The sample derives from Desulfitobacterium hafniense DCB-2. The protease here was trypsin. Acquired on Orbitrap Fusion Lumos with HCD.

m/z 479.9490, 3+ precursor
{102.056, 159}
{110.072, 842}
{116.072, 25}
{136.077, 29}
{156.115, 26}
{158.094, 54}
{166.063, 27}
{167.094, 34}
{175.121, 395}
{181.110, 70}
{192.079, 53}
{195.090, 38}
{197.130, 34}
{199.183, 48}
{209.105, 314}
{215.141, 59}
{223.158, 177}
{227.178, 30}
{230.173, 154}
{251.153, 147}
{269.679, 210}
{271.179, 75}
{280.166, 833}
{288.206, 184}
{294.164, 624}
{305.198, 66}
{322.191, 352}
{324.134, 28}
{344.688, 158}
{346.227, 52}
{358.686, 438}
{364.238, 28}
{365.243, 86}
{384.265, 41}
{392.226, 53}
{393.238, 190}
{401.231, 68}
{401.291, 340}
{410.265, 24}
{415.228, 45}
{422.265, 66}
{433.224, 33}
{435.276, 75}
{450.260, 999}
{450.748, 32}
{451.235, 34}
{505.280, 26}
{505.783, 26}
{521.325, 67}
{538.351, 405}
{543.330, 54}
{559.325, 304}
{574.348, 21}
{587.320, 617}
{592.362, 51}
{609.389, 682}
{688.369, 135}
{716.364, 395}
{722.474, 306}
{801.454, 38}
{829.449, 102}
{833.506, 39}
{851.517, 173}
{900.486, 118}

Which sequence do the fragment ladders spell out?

Precursor at m/z 479.9490 and 3+, hence neutral mass 1436.825 Da.

y ladder (C-terminus first), start = water + proton (19.018):
y1 175.121: +156.103 = R
y2 288.206: +113.085 = L/I
y3 401.291: +113.085 = L/I
y4 538.351: +137.060 = H
y5 609.389: +71.038 = A
y6 722.474: +113.085 = L/I
y7 851.517: +129.043 = E
MH+ exceeds the last y ion by 586.32, corresponding to an unresolved gap

Starting from a proton (1.007), the b series reads from the N-terminus:
b1 393.238: +392.231 = Y with the terminal +229.16
b2 450.260: +57.022 = G
b3 587.320: +137.060 = H
b4 716.364: +129.044 = E
b5 829.449: +113.085 = L/I
b6 900.486: +71.037 = A

Answer: the peptide is (tmt)-YGHEIAHILR, with calculated mass 1436.809 Da. The mass differences alone cannot distinguish L from I.

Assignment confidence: 0.99
Fragment matches: 175.121 [y1]; 288.206 [y2]; 401.291 [y3]; 538.351 [y4]; 269.679 [y4^2]; 609.389 [y5]; 305.198 [y5^2]; 722.474 [y6]; 851.517 [y7]; 393.238 [b1]; 450.260 [b2]; 587.320 [b3]; 294.164 [b3^2]; 716.364 [b4]; 358.686 [b4^2]; 829.449 [b5]; 415.228 [b5^2]; 900.486 [b6]; 450.748 [b6^2]; 158.094 [y1-NH3]; 271.179 [y2-NH3]; 384.265 [y3-NH3]; 521.325 [y4-NH3]; 592.362 [y5-NH3]; 833.506 [y7-H2O]; 365.243 [a1]; 422.265 [a2]; 559.325 [a3]; 688.369 [a4]; 801.454 [a5]; 167.094 [internal-GH-CO]; 181.110 [internal-AH-CO]; 195.090 [internal-GH]; 199.183 [internal-IL-CO]; 209.105 [internal-AH]; 223.158 [internal-HI-CO]; 227.178 [internal-IL]; 251.153 [internal-HI]; 322.191 [internal-IAH]; 324.134 [internal-GHE]; 364.238 [internal-HIL]; 435.276 [internal-IAHI]; 451.235 [internal-HEIA]; 102.056 [imm. E]; 110.072 [imm. H]; 136.077 [imm. Y]; 230.173 [intact tag]